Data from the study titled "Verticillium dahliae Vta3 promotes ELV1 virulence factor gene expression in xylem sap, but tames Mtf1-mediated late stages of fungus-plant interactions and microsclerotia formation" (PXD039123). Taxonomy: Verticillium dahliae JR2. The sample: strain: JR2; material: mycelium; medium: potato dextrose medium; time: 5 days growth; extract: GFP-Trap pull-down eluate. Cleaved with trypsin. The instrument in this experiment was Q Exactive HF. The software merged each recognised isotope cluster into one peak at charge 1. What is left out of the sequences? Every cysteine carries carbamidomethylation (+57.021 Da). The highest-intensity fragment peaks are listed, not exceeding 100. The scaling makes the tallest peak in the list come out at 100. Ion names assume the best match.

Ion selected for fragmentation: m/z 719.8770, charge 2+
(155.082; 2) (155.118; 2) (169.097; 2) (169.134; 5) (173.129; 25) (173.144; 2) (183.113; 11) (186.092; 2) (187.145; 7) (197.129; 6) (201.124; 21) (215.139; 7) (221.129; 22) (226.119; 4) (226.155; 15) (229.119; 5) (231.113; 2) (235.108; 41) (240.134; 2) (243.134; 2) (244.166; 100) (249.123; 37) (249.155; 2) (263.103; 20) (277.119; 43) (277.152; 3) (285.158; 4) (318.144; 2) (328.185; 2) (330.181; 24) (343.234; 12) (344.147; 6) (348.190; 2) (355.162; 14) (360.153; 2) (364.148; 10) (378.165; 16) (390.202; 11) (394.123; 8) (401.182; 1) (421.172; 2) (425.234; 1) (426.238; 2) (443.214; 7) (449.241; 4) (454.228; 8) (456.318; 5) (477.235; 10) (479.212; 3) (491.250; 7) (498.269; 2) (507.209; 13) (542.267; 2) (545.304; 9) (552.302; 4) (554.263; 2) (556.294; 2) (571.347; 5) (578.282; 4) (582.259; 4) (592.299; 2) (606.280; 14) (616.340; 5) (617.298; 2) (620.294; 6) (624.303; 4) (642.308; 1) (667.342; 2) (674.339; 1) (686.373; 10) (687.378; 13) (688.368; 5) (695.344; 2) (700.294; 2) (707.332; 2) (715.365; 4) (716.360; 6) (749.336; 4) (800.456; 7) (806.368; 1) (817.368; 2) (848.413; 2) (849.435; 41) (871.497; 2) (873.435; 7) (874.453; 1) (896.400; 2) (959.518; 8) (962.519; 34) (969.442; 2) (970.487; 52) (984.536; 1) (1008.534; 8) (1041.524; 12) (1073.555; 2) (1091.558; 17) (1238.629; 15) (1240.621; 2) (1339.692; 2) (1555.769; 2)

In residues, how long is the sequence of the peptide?
12 residues long.

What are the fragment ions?
244.17 -> y(2) +PK, 343.23 -> y(3) +V, 456.32 -> y(4) +L, 571.35 -> y(5) +D, 686.37 -> y(6) +D, 849.44 -> y(7) +Y, 962.52 -> y(8) +L, 1091.56 -> y(9) +E, 1238.63 -> y(10) +F, 201.12 -> b(2) +VT, 348.19 -> b(3) +F, 477.24 -> b(4) +E, 226.16 -> y(2)-H2O, 1073.56 -> y(9)-H2O, 183.11 -> b(2)-H2O, 330.18 -> b(3)-H2O, 173.13 -> a(2), 449.24 -> a(4), 328.19 -> internal DLV, 344.15 -> internal DDL, 360.15 -> internal TFE-H2O, 378.17 -> internal TFE, 390.20 -> internal FEL, 394.12 -> internal YDD, 443.21 -> internal DDLV, 491.25 -> internal TFEL, 507.21 -> internal LYDD

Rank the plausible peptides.
VTFELYDDLVPK
Assignment confidence: confident
Also possible: none close